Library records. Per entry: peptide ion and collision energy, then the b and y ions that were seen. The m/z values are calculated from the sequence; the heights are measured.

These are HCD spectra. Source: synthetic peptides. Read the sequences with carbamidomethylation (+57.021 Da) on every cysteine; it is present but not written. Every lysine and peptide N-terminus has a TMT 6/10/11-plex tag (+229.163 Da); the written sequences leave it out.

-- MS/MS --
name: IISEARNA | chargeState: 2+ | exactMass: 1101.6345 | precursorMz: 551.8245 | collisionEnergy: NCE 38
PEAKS
204.098|100 = y2
343.254|480 = b1
360.199|160 = y3
431.236|720 = y4
450.279|1000 = b6++
456.338|310 = b2
507.301|130 = b7++
543.370|160 = b3
647.311|210 = y6
672.413|780 = b4
743.450|210 = b5
760.395|380 = y7
899.551|110 = b6

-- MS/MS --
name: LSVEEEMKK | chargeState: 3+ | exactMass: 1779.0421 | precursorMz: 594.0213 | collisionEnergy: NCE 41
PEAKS
343.254|1000 = b1
367.270|90 = y2++
376.276|950 = y1
430.286|990 = b2
432.791|330 = y3++
497.312|200 = y4++
529.355|420 = b3
561.833|240 = y5++
626.355|180 = y6++
658.397|570 = b4
675.889|130 = y7++
702.894|90 = b8++
719.405|520 = y8++
733.534|150 = y2
787.440|490 = b5
864.574|140 = y3
916.482|550 = b6
993.617|90 = y4
1047.523|190 = b7
1122.659|80 = y5
1251.702|160 = y6
1350.770|40 = y7
1437.802|70 = y8

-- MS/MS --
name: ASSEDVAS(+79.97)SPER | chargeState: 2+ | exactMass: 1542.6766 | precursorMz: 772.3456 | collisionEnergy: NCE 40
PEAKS
175.119|620 = y1
301.207|260 = b1
388.239|230 = b2
401.214|150 = y3
488.246|170 = y4
604.314|180 = b4
719.341|1000 = b5
818.409|340 = b6
889.446|110 = b7

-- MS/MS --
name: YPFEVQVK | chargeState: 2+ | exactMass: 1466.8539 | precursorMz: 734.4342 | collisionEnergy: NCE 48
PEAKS
376.276|890 = y1
393.234|1000 = b1
475.344|460 = y2
490.286|170 = b2
603.403|280 = y3
637.355|150 = b3
702.471|140 = y4
766.397|380 = b4
831.514|70 = y5
865.466|80 = b5
978.582|40 = y6
1075.635|50 = y7

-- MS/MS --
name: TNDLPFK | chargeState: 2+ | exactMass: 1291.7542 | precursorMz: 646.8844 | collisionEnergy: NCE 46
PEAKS
331.218|100 = b1
376.276|240 = y1
445.261|120 = b2
523.344|90 = y2
560.288|1000 = b3
620.397|310 = y3
673.372|90 = b4
733.481|70 = y4
770.425|20 = b5
962.551|10 = y6

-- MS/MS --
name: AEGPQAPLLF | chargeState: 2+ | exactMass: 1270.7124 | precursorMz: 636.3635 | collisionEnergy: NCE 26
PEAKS
166.086|30 = y1
279.170|270 = y2
301.207|10 = b1
430.250|30 = b2
487.271|20 = b3
489.307|300 = y4
560.344|40 = y5
712.383|200 = b5
783.420|1000 = b6
993.557|300 = b8

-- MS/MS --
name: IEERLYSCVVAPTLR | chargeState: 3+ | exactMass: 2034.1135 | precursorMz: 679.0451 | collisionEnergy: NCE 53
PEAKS
175.119|1000 = y1
243.655|10 = y4++
288.203|120 = y2
343.254|440 = b1
379.224|150 = b4++
389.251|50 = y3
435.766|30 = b5++
472.297|390 = b2
486.303|130 = y4
517.298|40 = b6++
557.341|110 = y5
560.814|60 = b7++
601.339|210 = b3
640.829|150 = b8++
656.409|80 = y6
690.363|30 = b9++
755.477|40 = y7
757.441|20 = b4
915.508|20 = y8
1002.540|30 = y9

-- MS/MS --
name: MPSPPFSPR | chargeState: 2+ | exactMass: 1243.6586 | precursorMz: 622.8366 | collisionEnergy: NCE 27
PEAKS
175.119|40 = y1
272.172|30 = y2
350.692|50 = y6++
359.204|10 = y3
361.211|740 = b1
442.735|10 = y8++
458.263|10 = b2
545.295|90 = b3
603.325|10 = y5
700.378|80 = y6
787.410|20 = y7
884.462|1000 = y8
886.469|60 = b6
973.501|130 = b7
1070.554|10 = b8

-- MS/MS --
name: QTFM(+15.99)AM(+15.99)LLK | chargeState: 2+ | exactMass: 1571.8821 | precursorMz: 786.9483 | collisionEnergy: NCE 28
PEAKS
358.229|940 = b1
376.276|1000 = y1
459.276|440 = b2
489.360|370 = y2
602.444|210 = y3
606.345|310 = b3
608.338|20 = y8++
749.479|110 = y4
753.380|170 = b4
820.516|150 = y5
824.417|120 = b5
967.552|70 = y6
971.453|30 = b6
1084.537|50 = b7
1114.620|40 = y7
1197.621|60 = b8
1215.668|100 = y8